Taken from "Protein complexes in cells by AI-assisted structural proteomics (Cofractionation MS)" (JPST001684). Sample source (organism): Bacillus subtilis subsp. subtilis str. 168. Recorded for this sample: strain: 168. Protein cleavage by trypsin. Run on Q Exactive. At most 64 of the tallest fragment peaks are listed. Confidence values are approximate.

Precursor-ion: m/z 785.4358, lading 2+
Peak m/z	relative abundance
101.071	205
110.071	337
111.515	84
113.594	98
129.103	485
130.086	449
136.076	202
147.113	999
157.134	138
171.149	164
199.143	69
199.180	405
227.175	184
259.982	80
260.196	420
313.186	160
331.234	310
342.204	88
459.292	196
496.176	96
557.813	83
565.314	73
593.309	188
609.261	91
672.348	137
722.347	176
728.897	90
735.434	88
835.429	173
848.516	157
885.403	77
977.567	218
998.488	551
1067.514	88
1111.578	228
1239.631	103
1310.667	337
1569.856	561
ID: ILDNHELYIQAIK
Estimated confidence: 0.99
Chemical formula: C72H116N18O21 | Intensity explained: 89% | Neutral mass: 1568.857 Da | Residues the ladder does not order: none
Labelled peaks:
101.071 → imm. Q
110.071 → imm. H
129.103 → y1-H2O
130.086 → y1-NH3
136.076 → imm. Y
147.113 → y1
199.180 → a2
227.175 → b2
260.196 → y2
313.186 → int(IQA)
331.234 → y3
342.204 → b3
459.292 → y4
496.176 → int(DNHE)
557.813 → y9²⁺
593.309 → b5
672.348 → y11²⁺
722.347 → b6
728.897 → y12²⁺
735.434 → y6
835.429 → b7
848.516 → y7
977.567 → y8
998.488 → b8
1111.578 → b9
1239.631 → b10
1310.667 → b11
1569.856 → precursor